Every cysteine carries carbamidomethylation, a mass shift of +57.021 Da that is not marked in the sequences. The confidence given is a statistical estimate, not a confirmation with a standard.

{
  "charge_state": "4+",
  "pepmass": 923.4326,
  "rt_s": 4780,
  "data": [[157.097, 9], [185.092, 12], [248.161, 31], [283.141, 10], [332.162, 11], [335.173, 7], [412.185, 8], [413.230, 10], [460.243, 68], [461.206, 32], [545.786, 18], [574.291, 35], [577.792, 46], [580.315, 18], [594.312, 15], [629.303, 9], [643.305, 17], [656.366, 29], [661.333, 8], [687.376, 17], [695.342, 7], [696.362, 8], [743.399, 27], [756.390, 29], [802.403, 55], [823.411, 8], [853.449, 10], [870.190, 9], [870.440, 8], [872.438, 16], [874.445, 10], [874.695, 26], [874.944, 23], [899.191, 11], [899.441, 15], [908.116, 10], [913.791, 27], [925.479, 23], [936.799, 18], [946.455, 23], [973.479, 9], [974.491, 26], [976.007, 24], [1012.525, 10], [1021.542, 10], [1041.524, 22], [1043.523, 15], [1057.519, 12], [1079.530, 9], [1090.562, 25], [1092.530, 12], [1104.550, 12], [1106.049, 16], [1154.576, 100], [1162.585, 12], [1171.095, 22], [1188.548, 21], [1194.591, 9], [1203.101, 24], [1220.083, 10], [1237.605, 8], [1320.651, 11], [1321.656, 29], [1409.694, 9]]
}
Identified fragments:
248.161 → y2 +TK
460.243 → y4 +PD
656.366 → y6 +PV
743.399 → y7 +S
872.438 → y8 +E
1057.519 → y10 +GQ
1154.576 → y11 +P
577.792 → y11++
1409.694 → y14 +PSA
925.479 → y18++
976.007 → y19++ +T
1041.524 → y20++ +M
1106.049 → y21++ +E
1203.101 → y23++ +PP
802.403 → y23+++
946.455 → y27+++
185.092 → b2 +SP
332.162 → b3 +F
461.206 → b4 +E
574.291 → b5 +I
687.376 → b6 +I
1194.591 → y23-NH3++
1237.605 → y24-H3PO4++
1321.656 → y26-H3PO4++
756.390 → b7-H3PO4
853.449 → b8-H3PO4
1021.542 → b10-H3PO4
1188.548 → b11-H3PO4
1092.530 → b20-H3PO4++
1220.083 → b23-H3PO4++
157.097 → a2
283.141 → PGQ internal
412.185 → PGQE internal
Assignment: SPFEIIS(+79.97)PPAS(+79.97)PPEMTGQRVPSAPGQESPVPDTK
ID confidence: 0.99
Mass error: +7.8 ppm | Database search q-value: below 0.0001 | Organism: Mus musculus | Stretches of unproven order: S1-P2, P8-S11, G17-V20, P21-A23, G25-Q26, P29-V30, P31-D32, T33-K34

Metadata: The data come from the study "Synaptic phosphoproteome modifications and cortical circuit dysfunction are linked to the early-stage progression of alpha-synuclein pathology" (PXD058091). Taxonomy: Mus musculus. Sample conditions: strain: C57; material: sensorimotor cortex homogenate; treatment: alpha-synuclein preformed fibrils; time: 3 months post-injection; extract: phosphopeptide enrichment (PolyMAC). The digest was prepared with trypsin. MS/MS on Orbitrap Fusion Lumos, fragmentation by HCD.